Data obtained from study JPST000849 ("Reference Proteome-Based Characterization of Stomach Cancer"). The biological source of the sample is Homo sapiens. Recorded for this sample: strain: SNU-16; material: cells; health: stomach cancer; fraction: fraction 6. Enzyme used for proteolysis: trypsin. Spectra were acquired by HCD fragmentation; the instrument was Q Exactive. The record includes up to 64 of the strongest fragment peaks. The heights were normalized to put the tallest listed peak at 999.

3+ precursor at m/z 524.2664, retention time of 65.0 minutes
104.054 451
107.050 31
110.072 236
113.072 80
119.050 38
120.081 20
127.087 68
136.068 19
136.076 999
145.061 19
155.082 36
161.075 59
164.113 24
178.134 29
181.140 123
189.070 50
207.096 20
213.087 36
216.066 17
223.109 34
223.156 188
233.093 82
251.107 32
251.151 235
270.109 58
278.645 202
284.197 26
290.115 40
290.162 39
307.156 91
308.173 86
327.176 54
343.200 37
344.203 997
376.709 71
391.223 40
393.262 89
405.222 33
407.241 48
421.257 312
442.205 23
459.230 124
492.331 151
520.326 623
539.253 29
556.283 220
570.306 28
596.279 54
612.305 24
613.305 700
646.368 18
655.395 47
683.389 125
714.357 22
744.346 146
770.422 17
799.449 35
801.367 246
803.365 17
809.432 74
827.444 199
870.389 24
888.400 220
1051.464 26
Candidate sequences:
* HIGLVYSGMGPDYR(+6) (0.99)
Modified residues: a heavy SILAC label on R14
Explained intensity: 92%
Cleavages seen: 12 of 13
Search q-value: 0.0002
Protein match: Proteasome subunit alpha type-2 (PSMA2, P25787)
Residues: 71-84
Organism: Homo sapiens
Observed mass: 1569.777 Da
Explained peaks:
104.054 451 immonium M
107.050 31 unknown
110.072 236 immonium H
113.072 80 unknown
119.050 38 unknown
120.081 20 unknown
127.087 68 GP-CO internal
136.068 19 unknown
136.076 999 immonium Y
145.061 19 SG internal
155.082 36 GP internal
161.075 59 GM-CO internal
164.113 24 y1-NH3
178.134 29 unknown
181.140 123 y1
189.070 50 GM internal
207.096 20 unknown
213.087 36 PD internal
216.066 17 unknown
223.109 34 unknown
223.156 188 a2
233.093 82 unknown
251.107 32 unknown
251.151 235 b2
270.109 58 GPD internal
278.645 202 y4^2+
284.197 26 IGL internal
290.115 40 unknown
290.162 39 b3-H2O
307.156 91 y5^2+
308.173 86 b3
327.176 54 y2-NH3
343.200 37 unknown
344.203 997 y2
376.709 71 b7-H2O^2+
391.223 40 unknown
393.262 89 a4
405.222 33 b8-H2O^2+
407.241 48 unknown
421.257 312 b4
442.205 23 y3-NH3
459.230 124 y3
492.331 151 a5
520.326 623 b5
539.253 29 y4-NH3
556.283 220 y4
570.306 28 unknown
596.279 54 y5-NH3
612.305 24 unknown
613.305 700 y5
646.368 18 unknown
655.395 47 a6
683.389 125 b6
714.357 22 unknown
744.346 146 y6
770.422 17 b7
799.449 35 a8
801.367 246 y7
803.365 17 unknown
809.432 74 b8-H2O
827.444 199 b8
870.389 24 y8-H2O
888.400 220 y8
1051.464 26 y9